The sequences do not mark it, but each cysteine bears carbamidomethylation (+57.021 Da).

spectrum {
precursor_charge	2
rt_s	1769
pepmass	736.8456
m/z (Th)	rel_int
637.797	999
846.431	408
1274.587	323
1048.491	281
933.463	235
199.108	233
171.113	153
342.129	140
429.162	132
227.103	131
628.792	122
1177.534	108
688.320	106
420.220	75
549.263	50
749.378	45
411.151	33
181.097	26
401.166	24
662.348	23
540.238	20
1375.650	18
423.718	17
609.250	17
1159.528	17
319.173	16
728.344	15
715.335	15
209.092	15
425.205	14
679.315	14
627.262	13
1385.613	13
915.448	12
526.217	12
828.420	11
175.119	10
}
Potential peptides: {"PTPEDSPSLETGSR": "99%"}
PTMs: none | Elemental formula: C60H97N17O26 | Mass error: -1.6 ppm | Bond coverage: 12 of 13 | Protein's organism: Homo sapiens | Observed mass: 1471.677 Da | Order not fixed by the main ion series: G12-S13
Peak labels: 171.11 a2; 175.12 y1; 181.10 b2-H2O; 199.11 b2; 209.09 internal PE-H2O; 227.10 internal PE; 319.17 y3; 342.13 internal PED; 420.22 y4; 423.72 y8^2; 425.21 b4; 429.16 internal PEDS; 526.22 internal PEDSP; 549.26 y5; 609.25 b6-H2O; 627.26 b6; 628.79 y12-H2O^2; 637.80 y12^2; 662.35 y6; 679.32 y13-H2O^2; 688.32 y13^2; 749.38 y7; 828.42 y8-H2O; 846.43 y8; 915.45 y9-H2O; 933.46 y9; 1048.49 y10; 1159.53 y11-H2O; 1177.53 y11; 1274.59 y12

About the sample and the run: Sample origin: Homo sapiens. Fragmentation was carried out by HCD.